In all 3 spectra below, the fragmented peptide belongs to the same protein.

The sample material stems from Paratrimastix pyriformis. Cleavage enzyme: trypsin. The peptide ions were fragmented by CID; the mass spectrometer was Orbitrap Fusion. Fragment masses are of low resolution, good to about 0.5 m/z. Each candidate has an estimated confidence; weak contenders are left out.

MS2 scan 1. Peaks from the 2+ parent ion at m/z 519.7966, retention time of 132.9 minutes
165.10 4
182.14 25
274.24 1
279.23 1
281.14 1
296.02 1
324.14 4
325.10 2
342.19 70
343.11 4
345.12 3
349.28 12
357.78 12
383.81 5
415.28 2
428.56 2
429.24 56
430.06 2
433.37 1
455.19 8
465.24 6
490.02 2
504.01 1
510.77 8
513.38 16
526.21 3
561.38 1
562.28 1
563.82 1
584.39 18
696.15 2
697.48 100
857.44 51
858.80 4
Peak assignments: 165.10 = y1-NH3; 182.14 = y1; 324.14 = y2-H2O; 342.19 = y2; 455.19 = y3; 510.77 = parent-H2O²⁺; 513.38 = b3; 526.21 = y4; 584.39 = b4; 697.48 = b5; 857.44 = b6
Interpretation: [TMT6plex]-IGIAIC[Carbamidomethyl]Y (firm)

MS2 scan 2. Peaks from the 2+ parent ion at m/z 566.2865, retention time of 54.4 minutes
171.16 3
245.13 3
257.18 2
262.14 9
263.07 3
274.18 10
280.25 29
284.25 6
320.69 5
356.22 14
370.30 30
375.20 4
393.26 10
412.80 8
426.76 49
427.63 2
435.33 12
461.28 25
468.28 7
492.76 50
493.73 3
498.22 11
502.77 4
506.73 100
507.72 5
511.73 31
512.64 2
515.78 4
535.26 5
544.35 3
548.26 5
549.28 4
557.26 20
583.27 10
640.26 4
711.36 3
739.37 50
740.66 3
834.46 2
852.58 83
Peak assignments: 262.14 = y2-H2O; 280.25 = y2; 370.30 = b5²⁺; 375.20 = y3-H2O; 393.26 = y3; 426.76 = b6²⁺; 468.28 = b2; 506.73 = b7²⁺; 557.26 = parent-H2O²⁺; 583.27 = b3; 640.26 = b4; 711.36 = a5; 739.37 = b5; 834.46 = b6-H2O; 852.58 = b6
Interpretation: [TMT6plex]-THDGVLC[Carbamidomethyl]T (firm)

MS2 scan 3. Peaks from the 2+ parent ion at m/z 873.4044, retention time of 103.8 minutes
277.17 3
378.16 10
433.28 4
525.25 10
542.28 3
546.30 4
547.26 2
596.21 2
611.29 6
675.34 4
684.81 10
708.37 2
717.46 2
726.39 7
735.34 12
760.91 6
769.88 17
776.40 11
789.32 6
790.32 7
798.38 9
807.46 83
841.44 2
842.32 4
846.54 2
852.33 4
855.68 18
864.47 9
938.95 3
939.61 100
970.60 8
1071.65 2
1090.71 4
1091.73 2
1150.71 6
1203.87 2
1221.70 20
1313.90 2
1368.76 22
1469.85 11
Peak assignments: 277.17 = y3; 378.16 = y4; 525.25 = y5; 546.30 = b3; 596.21 = y6; 675.34 = b4; 776.40 = b5; 789.32 = y8-H2O; 790.32 = y8-NH3; 807.46 = y8; 864.47 = parent-H2O²⁺; 939.61 = b6; 970.60 = y9; 1071.65 = y10; 1150.71 = b8; 1203.87 = b9-H2O; 1221.70 = b9; 1368.76 = b10; 1469.85 = b11
Interpretation: [TMT6plex]-VGC[Carbamidomethyl]ETYPNAFTSGN (firm)

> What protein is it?
Beta-alanine synthase (PAPYR_7641, A0ABQ8UCJ0).

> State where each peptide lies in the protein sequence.
IGIAICY (231-237), VGCETYPNAFTSGN (292-305), THDGVLCT (336-343).

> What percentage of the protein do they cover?
Together they cover 29 out of 410 residues (7%).